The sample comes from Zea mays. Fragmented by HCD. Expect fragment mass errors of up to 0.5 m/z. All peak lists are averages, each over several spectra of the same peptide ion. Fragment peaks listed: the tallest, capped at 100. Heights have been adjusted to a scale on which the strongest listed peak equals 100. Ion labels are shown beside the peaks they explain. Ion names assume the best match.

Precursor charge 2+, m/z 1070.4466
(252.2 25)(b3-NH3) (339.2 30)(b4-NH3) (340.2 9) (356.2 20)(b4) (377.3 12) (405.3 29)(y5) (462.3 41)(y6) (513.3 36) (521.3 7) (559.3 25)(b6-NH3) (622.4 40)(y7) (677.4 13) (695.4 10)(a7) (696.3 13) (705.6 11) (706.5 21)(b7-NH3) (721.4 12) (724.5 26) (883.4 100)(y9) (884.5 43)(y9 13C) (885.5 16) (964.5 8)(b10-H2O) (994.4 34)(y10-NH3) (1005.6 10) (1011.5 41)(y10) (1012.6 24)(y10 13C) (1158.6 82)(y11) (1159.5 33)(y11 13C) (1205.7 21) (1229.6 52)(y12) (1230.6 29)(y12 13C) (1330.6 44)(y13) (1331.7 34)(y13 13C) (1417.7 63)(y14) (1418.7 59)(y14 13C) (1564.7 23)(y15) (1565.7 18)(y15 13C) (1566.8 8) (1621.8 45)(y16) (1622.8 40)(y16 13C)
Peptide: NPGSYGFSTAFQTC(cam)C(cam)GSGGGK
Estimated confidence: confident, 99%
Other contenders: none in contention
Share of listed intensity explained: 84%
Order not fixed by the main ion series: N1-S4, T13-C14, S17-K21